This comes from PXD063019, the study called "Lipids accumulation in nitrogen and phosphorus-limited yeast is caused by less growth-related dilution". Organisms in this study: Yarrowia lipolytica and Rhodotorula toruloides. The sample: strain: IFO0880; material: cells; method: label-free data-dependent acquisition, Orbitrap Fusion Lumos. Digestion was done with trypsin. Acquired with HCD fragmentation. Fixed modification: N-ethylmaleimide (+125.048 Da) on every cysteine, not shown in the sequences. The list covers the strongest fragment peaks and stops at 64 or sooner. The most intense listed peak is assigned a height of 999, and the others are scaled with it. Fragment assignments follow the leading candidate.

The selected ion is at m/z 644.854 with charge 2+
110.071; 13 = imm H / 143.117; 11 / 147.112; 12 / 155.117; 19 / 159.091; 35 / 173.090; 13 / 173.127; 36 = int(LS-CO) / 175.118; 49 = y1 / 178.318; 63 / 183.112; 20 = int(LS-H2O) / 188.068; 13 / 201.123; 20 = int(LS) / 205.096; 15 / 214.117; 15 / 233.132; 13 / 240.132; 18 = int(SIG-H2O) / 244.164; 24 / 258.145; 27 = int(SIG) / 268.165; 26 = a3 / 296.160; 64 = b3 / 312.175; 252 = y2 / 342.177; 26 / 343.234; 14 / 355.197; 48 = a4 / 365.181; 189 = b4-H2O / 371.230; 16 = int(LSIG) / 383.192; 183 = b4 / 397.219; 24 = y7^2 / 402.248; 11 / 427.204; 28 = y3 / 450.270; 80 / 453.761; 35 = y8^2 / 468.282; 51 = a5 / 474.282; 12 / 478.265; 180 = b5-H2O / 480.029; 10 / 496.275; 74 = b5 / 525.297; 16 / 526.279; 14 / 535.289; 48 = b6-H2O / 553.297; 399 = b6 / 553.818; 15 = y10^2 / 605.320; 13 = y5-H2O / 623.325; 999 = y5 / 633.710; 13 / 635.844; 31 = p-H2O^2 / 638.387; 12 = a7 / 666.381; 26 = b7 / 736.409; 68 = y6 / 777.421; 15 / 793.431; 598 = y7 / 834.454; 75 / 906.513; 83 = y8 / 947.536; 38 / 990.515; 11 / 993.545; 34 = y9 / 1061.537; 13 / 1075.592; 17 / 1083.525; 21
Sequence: [Glu->pyro-Glu]-EALSIGIPVDHR
Assignment confidence: 75%